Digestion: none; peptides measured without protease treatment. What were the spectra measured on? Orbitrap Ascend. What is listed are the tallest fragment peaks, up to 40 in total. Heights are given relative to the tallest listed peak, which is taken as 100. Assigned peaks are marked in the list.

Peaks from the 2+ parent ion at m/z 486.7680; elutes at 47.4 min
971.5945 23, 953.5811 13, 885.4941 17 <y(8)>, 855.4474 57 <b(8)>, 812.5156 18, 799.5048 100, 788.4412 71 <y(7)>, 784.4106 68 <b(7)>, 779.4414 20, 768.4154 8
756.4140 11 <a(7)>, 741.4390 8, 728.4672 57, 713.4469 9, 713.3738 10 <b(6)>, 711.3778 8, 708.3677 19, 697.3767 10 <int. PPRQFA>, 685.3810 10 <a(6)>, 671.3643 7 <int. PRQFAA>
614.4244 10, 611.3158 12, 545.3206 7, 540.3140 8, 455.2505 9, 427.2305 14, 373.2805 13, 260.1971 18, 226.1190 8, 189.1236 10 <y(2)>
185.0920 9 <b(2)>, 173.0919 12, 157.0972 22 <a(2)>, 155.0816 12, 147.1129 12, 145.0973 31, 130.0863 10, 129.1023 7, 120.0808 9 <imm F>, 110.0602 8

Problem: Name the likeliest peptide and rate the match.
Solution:
- SPPRQFAAV: confident, 99%

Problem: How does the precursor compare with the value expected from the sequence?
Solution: Using the theoretical m/z of 486.7667, one obtains an error of +2.7 ppm.